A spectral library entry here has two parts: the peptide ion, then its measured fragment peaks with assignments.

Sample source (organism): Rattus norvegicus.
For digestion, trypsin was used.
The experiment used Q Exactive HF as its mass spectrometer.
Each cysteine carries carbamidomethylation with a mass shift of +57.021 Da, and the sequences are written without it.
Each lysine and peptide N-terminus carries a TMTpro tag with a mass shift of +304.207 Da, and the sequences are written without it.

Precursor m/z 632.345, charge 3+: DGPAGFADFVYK
110.071 1
120.081 100 immonium F
136.076 7 immonium Y
177.102 6 int GF-28
187.071 1 int AD
205.097 3 int GF
219.113 2 int FA
219.149 3
230.170 3
232.177 1
233.180 2
235.108 4 int DF-28
235.144 1
263.103 2 int DF
276.134 2 int AGF
305.214 5 tag ion
322.241 1
334.140 6 int FAD
348.257 2
388.289 2
391.161 4 int GFAD
420.241 7 b1
451.320 28 y1
477.263 11 b2
499.364 2
504.310 2
528.310 1
548.373 4
574.316 6 b3
605.394 4
613.381 2
614.383 72 y2
617.357 4 a4
617.395 2
627.342 2 b4-18
645.353 31 b4
674.380 1 a5
684.363 2 b5-18
701.373 2 y10-17(2+)
702.374 84 b5
713.452 15 y3
746.437 2
821.447 6 a6
849.442 20 b6
860.520 3 y4
866.384 1
918.485 8
920.480 8 b7
975.547 3 y5
1017.496 2 b8-18
1031.569 2
1035.507 51 b8
1065.639 2
1154.580 2 a9
1182.575 6 b9
1561.868 1
Chance of being right: 99%

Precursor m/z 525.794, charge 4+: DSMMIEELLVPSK
120.081 15
136.076 3
157.097 5 int PS-28
185.092 3 int PS
199.180 2 int LL-28
215.139 4 int IE-28
217.137 2
227.175 2 int LL
230.170 3
231.097 2 int EE-28
233.180 2
241.082 4 int EE-18
243.134 13 int IE
259.092 15 int EE
277.082 5
305.215 4 tag ion
348.257 3
354.166 5 int IEE-18
356.217 3 int ELL
372.176 18 int IEE
388.289 2
420.241 7 b1
424.151 2
451.320 25 y1
457.265 2
471.245 1
479.279 3 a2
485.260 6 int IEEL
489.263 2 b2-18
503.216 2 int MIEE
506.289 2
507.273 20 b2
520.343 3 y2-18
537.350 1
538.352 46 y2
548.336 11
561.332 8
568.347 2
598.388 3
599.391 4
610.319 9 a3
614.383 2
617.394 8 y3-18
620.304 4 b3-18
634.403 2
635.405 100 y3
638.314 50 b3
660.400 5
661.403 6
695.388 2
734.474 6 y4
741.359 6 a4
767.426 2
768.352 2
769.354 91 b4
808.472 4
840.505 2
854.443 2 a5
882.438 39 b5
1011.481 21 b6
1050.653 2
1112.528 2 a7
1140.524 28 b7
1253.609 3 b8
Chance of being right: 99%

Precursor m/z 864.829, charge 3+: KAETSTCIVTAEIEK
138.055 4
230.170 9
232.177 3
233.180 6
302.135 3 int AET
305.214 7 tag ion
323.225 6
388.288 4
451.320 28 y1
562.352 3 y2-18
576.370 3
580.362 33 y2
663.401 6
693.447 28 y3
737.516 7 b1
804.479 5 y4-18
808.553 3 b2
822.490 28 y4
893.526 28 y5
937.596 11 b3
976.564 3 y6-18
994.574 43 y6
1038.645 9 b4
1093.644 21 y7
1125.676 11 b5
1198.729 4 a6
1206.729 3 y8
1208.715 4 b6-18
1225.614 3
1226.724 18 b6
1229.630 5
1277.735 3
1295.746 19
1311.706 3
1314.724 4
1338.701 5
1342.715 6
1342.728 4
1358.760 35 a7
1366.758 3 y9
1368.743 17 b7-18
1386.755 100 b7
1408.830 22
1438.770 5
1441.781 6
1471.845 22 a8
1481.827 3 b8-18
1499.839 84 b8
1570.912 6 a9
1598.907 69 b9
1655.938 6
1681.944 32 b10-18
1699.954 25 b10
1721.896 9
1752.982 15 b11-18
1770.990 7 b11
1900.035 19 b12
2013.123 3 b13
2162.144 3
2417.342 5
2432.340 42
2436.354 31
2574.469 4
2592.478 33 precursor
Chance of being right: 99%

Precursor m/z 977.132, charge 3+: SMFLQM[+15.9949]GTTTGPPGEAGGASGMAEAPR
138.055 25
168.066 7
204.087 14
230.170 14
233.180 11
272.172 11 y2
305.215 12 tag ion
323.225 11
343.209 13 y3
381.177 7 int PPGE
451.320 21
452.283 16
523.287 12 b2
580.341 16
666.389 7
670.356 37 b3
694.385 54
728.340 19
730.877 9
783.440 49 b4
812.421 7
818.382 15 y8
883.622 12
911.498 51 b5
919.498 15
946.442 12 y10
990.531 19
1003.462 35 y11
1058.535 28 b6
1074.500 40 y12
1115.554 7 b7
1119.575 20
1125.750 15
1176.598 13
1203.542 9 y13
1216.605 14 b8
1240.778 12
1260.564 18 y14
1275.667 9
1299.647 9 b9-18
1357.618 64 y15
1369.822 21
1436.660 7 y16-18
1454.671 50 y16
1457.707 7 b11-18
1468.890 11
1475.719 7 b11
1511.692 39 y17
1539.928 9
1612.740 11 y18
1653.964 17
1810.057 14
1939.103 7
1952.981 46
2010.143 8
2180.499 67
2235.250 20
2478.320 11
2750.471 16
2753.485 19
2767.492 48
2770.499 66
2910.606 26
2927.626 100
Chance of being right: 99%